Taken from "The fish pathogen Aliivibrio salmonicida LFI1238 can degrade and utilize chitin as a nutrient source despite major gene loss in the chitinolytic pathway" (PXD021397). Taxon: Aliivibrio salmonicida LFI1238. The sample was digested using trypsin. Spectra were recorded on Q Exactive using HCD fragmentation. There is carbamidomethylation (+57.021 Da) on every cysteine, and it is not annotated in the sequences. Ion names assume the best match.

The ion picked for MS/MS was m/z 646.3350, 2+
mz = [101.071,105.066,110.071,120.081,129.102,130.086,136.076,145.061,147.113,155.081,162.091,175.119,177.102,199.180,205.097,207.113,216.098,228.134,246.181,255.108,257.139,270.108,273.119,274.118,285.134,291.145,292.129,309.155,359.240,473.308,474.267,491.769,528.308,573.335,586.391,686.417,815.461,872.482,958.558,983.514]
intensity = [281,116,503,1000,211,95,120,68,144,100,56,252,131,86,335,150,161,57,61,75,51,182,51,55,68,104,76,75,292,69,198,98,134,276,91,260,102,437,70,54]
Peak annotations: y1 175.119, y3 359.240, y4 474.267, y5 573.335, y6 686.417, y7 815.461, y8 872.482, b2 205.097, b3 292.129, y9-NH3 983.514, y9-H2O²⁺ 491.769, b3-H2O 274.118, a2 177.102, internal-GS 145.061, internal-SQ 216.098, internal-GSQ-H2O 255.108, internal-GSQ 273.119, immonium Q 101.071, immonium F 120.081
Suggested sequence: FGSQGEIVDALR - confident
Mods: none
Formula: C56H90N16O19
Precursor mass error: -1.1 ppm
Intensity explained: 62%
Bonds covered: 9 of 11
Protein match: Arginine repressor (argR, B6EL38)
Position in protein: 23-34
Organism: Aliivibrio salmonicida
Neutral mass: 1290.655 Da